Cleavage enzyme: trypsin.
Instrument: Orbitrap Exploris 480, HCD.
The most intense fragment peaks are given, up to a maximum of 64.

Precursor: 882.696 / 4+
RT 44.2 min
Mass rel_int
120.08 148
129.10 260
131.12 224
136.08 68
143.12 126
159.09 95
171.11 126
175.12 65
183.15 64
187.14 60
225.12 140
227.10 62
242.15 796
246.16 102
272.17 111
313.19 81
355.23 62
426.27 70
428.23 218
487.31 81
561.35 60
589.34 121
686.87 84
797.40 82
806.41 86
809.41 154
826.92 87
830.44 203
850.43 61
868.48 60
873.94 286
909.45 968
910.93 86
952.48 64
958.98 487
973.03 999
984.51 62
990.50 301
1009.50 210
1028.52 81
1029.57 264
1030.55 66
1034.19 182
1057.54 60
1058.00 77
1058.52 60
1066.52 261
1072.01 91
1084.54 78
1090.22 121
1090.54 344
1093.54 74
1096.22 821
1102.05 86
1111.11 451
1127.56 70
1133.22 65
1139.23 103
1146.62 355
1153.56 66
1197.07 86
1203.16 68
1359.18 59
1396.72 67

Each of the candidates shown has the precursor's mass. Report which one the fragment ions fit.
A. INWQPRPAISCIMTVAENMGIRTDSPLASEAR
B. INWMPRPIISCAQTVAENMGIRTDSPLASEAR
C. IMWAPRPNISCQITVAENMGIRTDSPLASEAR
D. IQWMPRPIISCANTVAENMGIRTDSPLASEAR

Option D, IQWMPRPIISCANTVAENMGIRTDSPLASEAR.

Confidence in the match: very strong
Assignments: 909.45 (y17++), 1096.22 (y30+++), 242.15 (b2), 958.98 (y18++), 990.50 (y28+++), 873.94 (y16++), 1066.52 (y20++), 428.23 (b3), 1009.50 (y19++), 830.44 (y8), 1034.19 (y29+++), 809.41 (y15++), 225.12 (b2-NH3), 143.12 (int(VA-CO)), 171.11 (int(VA)), 246.16 (y2), 159.09 (Imm-W), 1102.05 (y21++), 1197.07 (y23++), 806.41 (b14++), 686.87 (y13++), 797.40 (b14-H2O++), 1028.52 (y10-H2O), 1058.00 (y20-NH3++), 1093.54 (y21-NH3++), 1396.72 (b12), 1153.56 (y22++), 175.12 (y1), 1057.54 (y20-H2O++)